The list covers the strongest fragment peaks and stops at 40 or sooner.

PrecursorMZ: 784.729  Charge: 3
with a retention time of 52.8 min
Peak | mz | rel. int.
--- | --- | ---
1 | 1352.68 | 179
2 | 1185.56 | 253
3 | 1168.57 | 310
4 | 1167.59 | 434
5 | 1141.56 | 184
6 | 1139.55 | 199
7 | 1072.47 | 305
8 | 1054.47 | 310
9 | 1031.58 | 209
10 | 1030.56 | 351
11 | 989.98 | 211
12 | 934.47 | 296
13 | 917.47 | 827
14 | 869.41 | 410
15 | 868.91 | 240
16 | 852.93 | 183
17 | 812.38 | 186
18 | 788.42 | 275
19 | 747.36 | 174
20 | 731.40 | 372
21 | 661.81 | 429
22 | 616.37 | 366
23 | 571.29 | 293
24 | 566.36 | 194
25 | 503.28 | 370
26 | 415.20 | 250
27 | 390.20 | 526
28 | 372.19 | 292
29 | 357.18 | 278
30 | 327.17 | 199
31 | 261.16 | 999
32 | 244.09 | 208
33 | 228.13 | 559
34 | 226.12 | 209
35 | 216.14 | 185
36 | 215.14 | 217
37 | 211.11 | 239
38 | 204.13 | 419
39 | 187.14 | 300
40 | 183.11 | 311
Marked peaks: {"y1": 204.13, "y2": 261.16, "y3": 390.20, "y4": 503.28, "y5": 616.37, "y6": 731.40, "y7": 917.47, "y8": 1030.56, "y13++": 788.42, "y14++": 852.93, "y15++": 934.47, "b2": 228.13, "b3": 357.18, "b9": 1072.47, "b10": 1185.56, "b11++": 661.81, "b14++": 868.91, "y3-H2O": 372.19, "y16-NH3++": 989.98, "b2-NH3": 211.11, "b9-H2O": 1054.47, "int NE": 244.09, "int LWD": 415.20, "b14++ isotope": 869.41}
Match: LNEQYEHASIHLWDLLEGK[Carbamidomethyl]
Probability: 65%
Alternatives: LNEQYEHASIHLWDLLE[Carbamidomethyl]GK (10%)
Localization is not certain.

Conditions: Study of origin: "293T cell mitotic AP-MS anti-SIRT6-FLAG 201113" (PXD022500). The material is from Homo sapiens. The study asks how SIRT6 and the anaphase-promoting complex (APC/C) regulate each other during mitosis. HEK293T cells stably expressing FLAG-tagged SIRT6 or an empty vector were arrested in mitosis with paclitaxel, and anti-FLAG immunoprecipitates were analysed by affinity purification mass spectrometry to find SIRT6 interaction partners. The proteins underwent trypsin digestion. Acquisition: HCD on Q Exactive HF.